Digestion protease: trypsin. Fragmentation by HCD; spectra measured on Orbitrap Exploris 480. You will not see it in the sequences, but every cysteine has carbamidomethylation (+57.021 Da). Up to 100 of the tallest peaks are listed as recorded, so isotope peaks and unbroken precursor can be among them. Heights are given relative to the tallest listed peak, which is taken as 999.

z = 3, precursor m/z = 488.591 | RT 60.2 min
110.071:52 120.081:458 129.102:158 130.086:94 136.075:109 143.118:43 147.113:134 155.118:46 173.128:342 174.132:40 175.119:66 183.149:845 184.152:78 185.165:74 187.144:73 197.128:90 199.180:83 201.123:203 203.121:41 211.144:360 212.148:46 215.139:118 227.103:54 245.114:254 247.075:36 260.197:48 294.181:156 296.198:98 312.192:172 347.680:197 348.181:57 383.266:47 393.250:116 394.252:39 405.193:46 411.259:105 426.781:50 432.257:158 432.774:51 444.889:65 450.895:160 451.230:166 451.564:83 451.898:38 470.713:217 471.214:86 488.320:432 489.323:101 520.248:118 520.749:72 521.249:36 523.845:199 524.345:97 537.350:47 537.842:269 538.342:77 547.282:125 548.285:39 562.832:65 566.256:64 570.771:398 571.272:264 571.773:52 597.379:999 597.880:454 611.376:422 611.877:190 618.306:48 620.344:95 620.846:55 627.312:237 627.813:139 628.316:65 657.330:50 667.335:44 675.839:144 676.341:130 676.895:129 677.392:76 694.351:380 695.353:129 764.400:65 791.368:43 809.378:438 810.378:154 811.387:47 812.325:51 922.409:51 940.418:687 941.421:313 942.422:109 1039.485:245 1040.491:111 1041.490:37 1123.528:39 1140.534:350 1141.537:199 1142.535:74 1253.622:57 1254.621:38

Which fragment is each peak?
147.113 y1
432.257 y3
547.282 y4
694.351 y5
347.680 y5(2+)
809.378 y6
405.193 y6(2+)
940.418 y7
470.713 y7(2+)
1039.485 y8
520.248 y8(2+)
1140.534 y9
570.771 y9(2+)
1253.622 y10
627.312 y10(2+)
675.839 y11(2+)
450.895 y11(3+)
211.144 b2
129.102 y1-H2O
130.086 y1-NH3
791.368 y6-H2O
922.409 y7-H2O
618.306 y10-H2O(2+)
183.149 a2
173.128 internal TV-CO
187.144 internal LT-CO
197.128 internal LT-H2O
201.123 internal TV
215.139 internal LT
247.075 internal MD
294.181 internal PLT-H2O
312.192 internal PLT
411.259 internal PLTV
657.330 internal PLTVMD
120.081 immonium F
174.132 internal TV-CO M+1
184.152 a2 M+1
212.148 b2 M+1
348.181 y5(2+) M+1
451.230 y11(3+) M+1
451.564 y11(3+) M+2
451.898 y11(3+) M+3
471.214 y7(2+) M+1
520.749 y8(2+) M+1
521.249 y8(2+) M+2
548.285 y4 M+1
571.272 y9(2+) M+1
571.773 y9(2+) M+2
627.813 y10(2+) M+1
628.316 y10(2+) M+2
676.341 y11(2+) M+1
695.353 y5 M+1
810.378 y6 M+1
811.387 y6 M+2
941.421 y7 M+1
942.422 y7 M+2
1040.491 y8 M+1
1041.490 y8 M+2
1141.537 y9 M+1
1142.535 y9 M+2
1254.621 y10 M+1

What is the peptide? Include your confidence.
IPLTVMDFDREK
Reliability: 0.99